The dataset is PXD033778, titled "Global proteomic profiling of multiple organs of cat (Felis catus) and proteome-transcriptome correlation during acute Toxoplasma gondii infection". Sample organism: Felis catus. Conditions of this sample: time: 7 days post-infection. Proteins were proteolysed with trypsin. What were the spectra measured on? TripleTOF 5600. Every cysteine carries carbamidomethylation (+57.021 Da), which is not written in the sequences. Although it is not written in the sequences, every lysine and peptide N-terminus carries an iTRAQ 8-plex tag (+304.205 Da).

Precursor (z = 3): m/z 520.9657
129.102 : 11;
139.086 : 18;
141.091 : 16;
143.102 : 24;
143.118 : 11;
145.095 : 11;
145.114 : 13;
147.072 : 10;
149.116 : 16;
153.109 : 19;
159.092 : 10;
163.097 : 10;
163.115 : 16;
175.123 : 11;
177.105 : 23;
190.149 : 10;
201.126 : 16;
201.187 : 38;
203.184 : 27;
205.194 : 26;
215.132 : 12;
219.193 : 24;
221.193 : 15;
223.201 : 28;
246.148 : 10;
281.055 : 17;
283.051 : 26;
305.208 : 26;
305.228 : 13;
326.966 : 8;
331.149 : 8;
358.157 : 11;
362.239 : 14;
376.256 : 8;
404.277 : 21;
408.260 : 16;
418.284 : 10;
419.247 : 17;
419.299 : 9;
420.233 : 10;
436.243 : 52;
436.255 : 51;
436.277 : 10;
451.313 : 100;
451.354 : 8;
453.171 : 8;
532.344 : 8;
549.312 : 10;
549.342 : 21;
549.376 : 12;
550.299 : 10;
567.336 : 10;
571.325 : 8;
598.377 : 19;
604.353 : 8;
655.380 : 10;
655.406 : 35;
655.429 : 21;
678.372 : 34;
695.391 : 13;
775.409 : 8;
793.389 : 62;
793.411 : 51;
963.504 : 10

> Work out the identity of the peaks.
y1 +K (451.313), y2 +F (598.377), y3 +G (655.406), b1 +M (436.255), b2 +L (549.342), b3 +E (678.372), b4 +D (793.411), b6 +LG (963.504), b4-18 (775.409), a1 (408.260), internal LED (358.157), intact tag (305.208)

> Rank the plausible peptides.
MLEDLGFK - 0.99

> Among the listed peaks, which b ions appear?
b1, b2, b3, b4 and b6.

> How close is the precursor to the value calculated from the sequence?
The expected m/z is 520.9687, making the error -5.8 ppm.